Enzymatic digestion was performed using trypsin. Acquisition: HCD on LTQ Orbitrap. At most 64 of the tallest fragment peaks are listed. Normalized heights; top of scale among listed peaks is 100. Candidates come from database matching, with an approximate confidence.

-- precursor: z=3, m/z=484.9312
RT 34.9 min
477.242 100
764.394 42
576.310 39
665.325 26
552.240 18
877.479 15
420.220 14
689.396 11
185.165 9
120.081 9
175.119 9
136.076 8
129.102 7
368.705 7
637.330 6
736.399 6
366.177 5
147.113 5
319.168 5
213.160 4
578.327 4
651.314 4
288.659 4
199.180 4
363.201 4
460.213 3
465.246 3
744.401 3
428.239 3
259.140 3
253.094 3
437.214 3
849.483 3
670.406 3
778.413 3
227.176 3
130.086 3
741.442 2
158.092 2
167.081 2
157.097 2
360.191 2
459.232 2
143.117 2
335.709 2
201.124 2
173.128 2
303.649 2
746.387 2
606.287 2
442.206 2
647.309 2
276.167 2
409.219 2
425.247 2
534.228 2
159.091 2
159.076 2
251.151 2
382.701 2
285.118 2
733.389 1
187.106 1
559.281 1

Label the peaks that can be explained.
* 175.119 = y1
* 276.167 = y2
* 363.201 = y3
* 420.220 = y4
* 477.242 = y5
* 576.310 = y6
* 288.659 = y6²⁺
* 689.396 = y7
* 665.325 = b6
* 764.394 = b7
* 382.701 = b7²⁺
* 877.479 = b8
* 158.092 = y1-NH3
* 259.140 = y2-NH3
* 459.232 = y5-H2O
* 460.213 = y5-NH3
* 559.281 = y6-NH3
* 647.309 = b6-H2O
* 746.387 = b7-H2O
* 637.330 = a6
* 736.399 = a7
* 849.483 = a8
* 129.102 = internal-VG-CO
* 157.097 = internal-VG
* 185.165 = internal-VL-CO
* 213.160 = internal-VL
* 251.151 = internal-IH
* 253.094 = internal-HD
* 366.177 = internal-IHD
* 465.246 = internal-IHDV

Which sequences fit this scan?
1. AQ[Deamidated]IHDVVLVGGSTR [0.95]

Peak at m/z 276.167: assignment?
m/z 276.167 is assigned as y2, that is, the last 2 residues (TR), charge 1+.